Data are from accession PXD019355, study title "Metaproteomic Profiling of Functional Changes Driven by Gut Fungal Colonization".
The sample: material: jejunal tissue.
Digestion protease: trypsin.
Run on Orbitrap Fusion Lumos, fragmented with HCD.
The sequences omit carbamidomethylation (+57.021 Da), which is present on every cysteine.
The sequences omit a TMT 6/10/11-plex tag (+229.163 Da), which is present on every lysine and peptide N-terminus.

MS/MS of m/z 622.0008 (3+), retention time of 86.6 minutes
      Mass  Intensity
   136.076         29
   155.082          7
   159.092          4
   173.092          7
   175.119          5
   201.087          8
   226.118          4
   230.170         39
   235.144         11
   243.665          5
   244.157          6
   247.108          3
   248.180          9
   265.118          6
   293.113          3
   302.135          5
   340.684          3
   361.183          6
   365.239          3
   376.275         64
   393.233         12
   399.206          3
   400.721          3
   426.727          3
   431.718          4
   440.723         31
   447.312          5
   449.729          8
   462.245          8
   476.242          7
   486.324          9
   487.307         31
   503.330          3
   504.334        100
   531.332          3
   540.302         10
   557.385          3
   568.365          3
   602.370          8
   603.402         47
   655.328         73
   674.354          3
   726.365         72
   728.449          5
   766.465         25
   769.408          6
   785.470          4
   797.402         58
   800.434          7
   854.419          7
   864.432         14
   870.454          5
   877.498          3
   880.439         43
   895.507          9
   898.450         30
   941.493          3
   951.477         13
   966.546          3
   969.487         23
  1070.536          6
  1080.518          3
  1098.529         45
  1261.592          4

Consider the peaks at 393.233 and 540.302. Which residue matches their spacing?
With a residue mass of 147.068, phenylalanine (F) matches the gap of 147.069.

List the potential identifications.
YFDAATAEYVQK (prob. 0.99)

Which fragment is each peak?
136.08 [immonium Y], 155.08 [internal AT-H2O], 173.09 [internal AT], 201.09 [internal AE], 230.17 [tag ion], 244.16 [y_2-NH3 2+], 265.12 [internal EY-CO], 293.11 [internal EY], 302.14 [internal TAE], 365.24 [a_1], 376.28 [y_1], 393.23 [b_1], 486.32 [y_2-H2O], 487.31 [y_2-NH3], 504.33 [y_2], 540.30 [b_2], 603.40 [y_3], 655.33 [b_3], 726.37 [b_4], 766.47 [y_4], 769.41 [a_5], 797.40 [b_5], 870.45 [a_6], 877.50 [y_5-H2O], 880.44 [b_6-H2O], 895.51 [y_5], 898.45 [b_6], 941.49 [a_7], 951.48 [b_7-H2O], 966.55 [y_6], 969.49 [b_7], 1070.54 [a_8], 1080.52 [b_8-H2O], 1098.53 [b_8], 1261.59 [b_9]

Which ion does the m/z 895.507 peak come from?
mz=895.507; ion=y_5; description=the last 5 residues (EYVQK), charge 1+

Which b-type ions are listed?
b1, b2, b3, b4, b5, b6, b7, b8 and b9.